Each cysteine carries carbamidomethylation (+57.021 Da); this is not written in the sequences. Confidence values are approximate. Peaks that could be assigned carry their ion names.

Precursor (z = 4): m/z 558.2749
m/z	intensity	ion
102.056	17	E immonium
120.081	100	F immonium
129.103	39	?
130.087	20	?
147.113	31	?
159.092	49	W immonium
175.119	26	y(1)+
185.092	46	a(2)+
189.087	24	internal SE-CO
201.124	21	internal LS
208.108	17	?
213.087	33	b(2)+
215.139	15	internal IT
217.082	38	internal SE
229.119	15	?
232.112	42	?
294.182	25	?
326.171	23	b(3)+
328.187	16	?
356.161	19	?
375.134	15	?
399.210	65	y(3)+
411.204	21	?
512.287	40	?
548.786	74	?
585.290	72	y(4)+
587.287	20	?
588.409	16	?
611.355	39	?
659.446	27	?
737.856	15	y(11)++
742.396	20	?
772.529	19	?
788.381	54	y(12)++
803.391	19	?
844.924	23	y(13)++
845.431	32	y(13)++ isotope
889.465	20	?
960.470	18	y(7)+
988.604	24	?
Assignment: DPLSEITEQEKDFLWSHR [99%]
Modified residues: none
Monoisotopic mass: 2229.0702 Da
Matched intensity: 54%
From protein: Phosphatidylinositol 4,5-bisphosphate 3-kinase catalytic subunit alpha isoform (PIK3CA, P42336)
Organism: Homo sapiens

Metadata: The sample comes from Homo sapiens. Conditions of this sample: material: bladder tissue; method: LC-MS/MS, Q Exactive HF. The sample was digested using trypsin. Which fragmentation method? HCD.